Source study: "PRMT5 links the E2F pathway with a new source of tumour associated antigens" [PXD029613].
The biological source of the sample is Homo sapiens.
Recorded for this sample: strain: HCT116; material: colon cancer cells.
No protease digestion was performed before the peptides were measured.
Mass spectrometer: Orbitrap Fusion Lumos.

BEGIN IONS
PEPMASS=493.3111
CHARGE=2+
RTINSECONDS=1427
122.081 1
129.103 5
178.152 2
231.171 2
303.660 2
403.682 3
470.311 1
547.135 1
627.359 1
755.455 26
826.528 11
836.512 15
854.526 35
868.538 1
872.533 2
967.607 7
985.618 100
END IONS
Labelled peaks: 231.171: y2 +VL | 627.359: b6 | 755.455: b7 +K | 854.526: b8 +V | 868.538: y8-H2O | 836.512: b8-H2O | 826.528: a8 | 985.618: parent
Rank 1: VREKGGKVL (55%); LRQTAGKVL (35%)
Measured neutral mass: 984.608 Da